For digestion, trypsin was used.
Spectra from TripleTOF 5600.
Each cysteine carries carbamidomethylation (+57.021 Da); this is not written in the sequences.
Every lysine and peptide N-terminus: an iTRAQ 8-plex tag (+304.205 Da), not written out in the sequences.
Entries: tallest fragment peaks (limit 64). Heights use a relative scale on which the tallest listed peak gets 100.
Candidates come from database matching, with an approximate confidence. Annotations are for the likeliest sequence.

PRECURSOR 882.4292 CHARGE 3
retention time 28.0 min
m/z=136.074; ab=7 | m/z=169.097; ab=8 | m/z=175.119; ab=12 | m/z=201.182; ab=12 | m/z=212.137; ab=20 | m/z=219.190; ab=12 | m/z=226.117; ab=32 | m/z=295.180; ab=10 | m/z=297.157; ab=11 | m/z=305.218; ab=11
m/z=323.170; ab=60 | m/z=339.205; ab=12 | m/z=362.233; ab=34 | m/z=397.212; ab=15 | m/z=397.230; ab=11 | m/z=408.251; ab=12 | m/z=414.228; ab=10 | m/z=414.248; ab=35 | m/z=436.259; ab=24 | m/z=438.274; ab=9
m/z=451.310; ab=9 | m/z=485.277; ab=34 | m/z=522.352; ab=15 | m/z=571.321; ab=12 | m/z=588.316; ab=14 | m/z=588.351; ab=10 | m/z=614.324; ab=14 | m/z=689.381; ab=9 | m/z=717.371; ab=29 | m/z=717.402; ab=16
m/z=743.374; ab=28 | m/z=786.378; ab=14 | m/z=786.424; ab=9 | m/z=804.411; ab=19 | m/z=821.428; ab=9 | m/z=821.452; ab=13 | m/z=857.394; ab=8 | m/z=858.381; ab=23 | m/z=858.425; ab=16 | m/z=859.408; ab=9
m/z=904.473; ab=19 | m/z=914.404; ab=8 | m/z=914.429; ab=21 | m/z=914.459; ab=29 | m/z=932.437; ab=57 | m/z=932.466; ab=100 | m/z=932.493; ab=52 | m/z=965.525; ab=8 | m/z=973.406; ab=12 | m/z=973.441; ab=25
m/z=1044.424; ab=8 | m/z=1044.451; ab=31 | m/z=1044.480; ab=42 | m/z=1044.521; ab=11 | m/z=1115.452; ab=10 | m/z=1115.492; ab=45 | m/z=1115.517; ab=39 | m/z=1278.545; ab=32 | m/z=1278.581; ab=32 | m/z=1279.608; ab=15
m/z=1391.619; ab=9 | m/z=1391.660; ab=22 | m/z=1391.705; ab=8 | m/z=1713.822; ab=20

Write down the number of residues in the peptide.
22 residues in total.

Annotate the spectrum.
- 175.119: y(1)
- 414.248: y(4)
- 485.277: y(5)
- 614.324: y(6)
- 743.374: y(7)
- 858.381: y(8)
- 973.406: y(9)
- 1044.451: y(10)
- 1115.492: y(11)
- 1278.545: y(12)
- 1391.660: y(13)
- 1713.822: y(16)
- 857.394: y(16)^2
- 362.233: b(1)
- 717.371: b(4)
- 804.411: b(5)
- 932.466: b(6)
- 397.212: y(4)-17
- 914.459: b(6)-18
- 169.097: int(AP)
- 226.117: int(QP)
- 323.170: int(QPP)
- 136.074: Y immonium

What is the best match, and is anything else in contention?
GPEESQPPQLYAADDEEAPAAR
Match probability: 99%

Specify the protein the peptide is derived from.
Exoribonuclease phosphorolytic domain-containing protein (EXOSC6, A0ABI7WDB1), residues 10 to 31.